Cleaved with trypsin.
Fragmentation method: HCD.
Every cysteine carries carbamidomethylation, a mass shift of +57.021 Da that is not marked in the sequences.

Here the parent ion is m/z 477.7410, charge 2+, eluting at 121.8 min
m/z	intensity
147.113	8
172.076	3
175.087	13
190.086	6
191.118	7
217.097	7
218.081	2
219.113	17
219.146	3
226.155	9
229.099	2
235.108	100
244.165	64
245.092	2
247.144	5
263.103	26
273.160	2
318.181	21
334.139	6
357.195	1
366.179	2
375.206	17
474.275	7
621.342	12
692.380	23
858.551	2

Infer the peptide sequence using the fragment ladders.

Precursor (2+) at m/z 477.7410: neutral mass 953.467 Da.

y series, C-terminal end first, starting from the mass of water plus a proton (19.018):
y1 147.113: +128.095 = K
y2 244.165: +97.052 = P
y3 375.206: +131.041 = M
y4 474.275: +99.069 = V
y5 621.342: +147.067 = F
y6 692.380: +71.038 = A
Gap between the last y ion and the whole peptide (MH+): 262.09 = possibly D + F, or M + M (order not shown)

b-ion series, N-terminus onward, starting at 1.007 (a proton):
b2 263.103: +262.096 = possibly D + F, or M + M (order not shown)
b3 334.139: +71.036 = A

So far the sequence reads [262.096 Da]AFVMPK, with masses in place of the unread parts.

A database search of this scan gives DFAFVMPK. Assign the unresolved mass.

262.096: DF, 262.095 by calculation
Peptide mass: 953.468 Da (calculated).

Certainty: 99%
Fragment ions:
- 235.108: a2
- 244.165: y2
- 263.103: b2
- 692.380: y6
- 318.181: internal-AFV
- 375.206: y3
- 219.113: internal-FA
- 621.342: y5
- 226.155: y2-H2O
- 147.113: y1
- 191.118: internal-FA-CO
- 474.275: y4
- 334.139: b3
- 247.144: internal-FV
- 245.092: b2-H2O
- 366.179: internal-FAF
- 229.099: internal-MP
- 357.195: y3-H2O